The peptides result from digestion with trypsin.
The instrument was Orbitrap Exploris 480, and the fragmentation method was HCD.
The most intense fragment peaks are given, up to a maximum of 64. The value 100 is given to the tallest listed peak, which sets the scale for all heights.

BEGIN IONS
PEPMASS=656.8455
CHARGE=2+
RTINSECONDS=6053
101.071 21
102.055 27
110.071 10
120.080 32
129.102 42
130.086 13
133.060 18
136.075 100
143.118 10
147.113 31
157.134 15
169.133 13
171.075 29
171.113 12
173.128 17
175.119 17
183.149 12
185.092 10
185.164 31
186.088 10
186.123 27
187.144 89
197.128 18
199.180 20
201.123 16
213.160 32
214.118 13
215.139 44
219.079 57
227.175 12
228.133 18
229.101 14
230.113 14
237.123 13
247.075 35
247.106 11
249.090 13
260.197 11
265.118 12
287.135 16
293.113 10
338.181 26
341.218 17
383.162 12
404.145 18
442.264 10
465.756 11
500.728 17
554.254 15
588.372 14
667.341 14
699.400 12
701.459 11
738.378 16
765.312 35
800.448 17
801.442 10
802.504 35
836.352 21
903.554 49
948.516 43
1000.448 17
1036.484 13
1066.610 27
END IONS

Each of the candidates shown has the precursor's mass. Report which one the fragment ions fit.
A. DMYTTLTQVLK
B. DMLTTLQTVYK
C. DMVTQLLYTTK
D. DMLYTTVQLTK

A. Matched ions (b and y): 8 for A, 3 for B, 3 for C and 4 for D.

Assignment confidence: 0.99
Peak assignments:
136.075  imm(Y)
219.079  a2
903.554  y8
129.102  y1-H2O
247.075  b2
802.504  y7
147.113  y1
1066.610  y9
101.071  imm(Q)
341.218  int. QVL
588.372  y5
130.086  y1-NH3
701.459  y6
260.197  y2
442.264  int. LTQV